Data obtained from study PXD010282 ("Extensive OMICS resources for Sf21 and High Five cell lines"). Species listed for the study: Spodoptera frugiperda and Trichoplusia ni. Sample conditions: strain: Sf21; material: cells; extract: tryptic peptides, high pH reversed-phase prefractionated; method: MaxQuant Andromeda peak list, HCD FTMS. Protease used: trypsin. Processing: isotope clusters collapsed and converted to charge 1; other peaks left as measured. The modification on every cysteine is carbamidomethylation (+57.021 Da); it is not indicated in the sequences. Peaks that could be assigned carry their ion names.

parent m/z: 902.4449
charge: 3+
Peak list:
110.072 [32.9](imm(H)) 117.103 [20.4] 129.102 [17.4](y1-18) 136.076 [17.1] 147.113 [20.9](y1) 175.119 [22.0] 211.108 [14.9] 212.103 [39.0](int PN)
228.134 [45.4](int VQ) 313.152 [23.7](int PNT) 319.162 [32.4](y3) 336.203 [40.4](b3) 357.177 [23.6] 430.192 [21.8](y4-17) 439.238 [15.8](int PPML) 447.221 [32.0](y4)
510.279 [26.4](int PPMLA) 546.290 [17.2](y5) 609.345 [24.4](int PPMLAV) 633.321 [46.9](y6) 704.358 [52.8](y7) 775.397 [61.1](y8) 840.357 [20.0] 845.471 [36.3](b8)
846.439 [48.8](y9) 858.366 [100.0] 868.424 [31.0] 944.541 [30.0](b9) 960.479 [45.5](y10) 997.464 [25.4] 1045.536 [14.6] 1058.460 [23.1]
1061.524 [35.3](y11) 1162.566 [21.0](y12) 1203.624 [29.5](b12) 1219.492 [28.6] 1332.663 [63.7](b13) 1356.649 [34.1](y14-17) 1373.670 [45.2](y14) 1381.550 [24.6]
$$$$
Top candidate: VVHPPMLAVGSDEPNTTNAAASVQGDK
Match probability: 0.99
Precursor error: +0.1 ppm | Cleavages seen: 16 of 26 | Observed mass: 2704.313 Da | Residues the ladder does not order: V1-H3, P4-A8, G10-D12, P14-N15, G25-D26